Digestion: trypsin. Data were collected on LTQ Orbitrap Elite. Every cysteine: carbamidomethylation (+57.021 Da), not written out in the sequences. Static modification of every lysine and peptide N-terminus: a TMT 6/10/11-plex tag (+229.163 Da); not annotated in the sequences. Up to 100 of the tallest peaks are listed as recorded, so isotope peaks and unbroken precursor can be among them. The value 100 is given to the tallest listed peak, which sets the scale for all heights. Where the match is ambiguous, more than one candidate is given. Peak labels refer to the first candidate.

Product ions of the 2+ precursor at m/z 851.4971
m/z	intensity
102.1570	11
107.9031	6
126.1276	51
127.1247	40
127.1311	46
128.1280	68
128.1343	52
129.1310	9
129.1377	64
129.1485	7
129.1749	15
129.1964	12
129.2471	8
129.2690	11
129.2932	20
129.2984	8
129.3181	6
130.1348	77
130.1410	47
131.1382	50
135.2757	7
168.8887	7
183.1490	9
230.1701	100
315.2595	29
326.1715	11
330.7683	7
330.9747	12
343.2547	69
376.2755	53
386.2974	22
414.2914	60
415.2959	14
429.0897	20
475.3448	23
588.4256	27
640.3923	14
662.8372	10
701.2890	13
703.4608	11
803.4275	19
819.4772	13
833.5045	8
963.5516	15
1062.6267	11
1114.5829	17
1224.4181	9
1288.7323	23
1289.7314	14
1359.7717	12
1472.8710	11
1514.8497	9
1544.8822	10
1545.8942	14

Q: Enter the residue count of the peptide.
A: Residue count: 11.

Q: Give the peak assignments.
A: cleaved tag (230.1701), tag reporter (130.1348), b1 (343.2547), tag reporter (128.1280), tag reporter (129.1377), b2 (414.2914), y1 (376.2755), tag reporter (128.1343), tag reporter (126.1276), tag reporter (131.1382), tag reporter (130.1410), tag reporter (127.1311), tag reporter (127.1247), a1 (315.2595), y3 (588.4256), y9 (1288.7323), y2 (475.3448), a2 (386.2974), b8 (1114.5829), y6 (963.5516), b2 M+1 (415.2959), b4 (640.3923), y9 M+1 (1289.7314), int PEVMED (701.2890), y10 (1359.7717), int PEV (326.1715), y7 (1062.6267), y4 (703.4608), tag reporter (129.1310)

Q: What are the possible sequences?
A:
1) LAPEVMEDLVK (99%)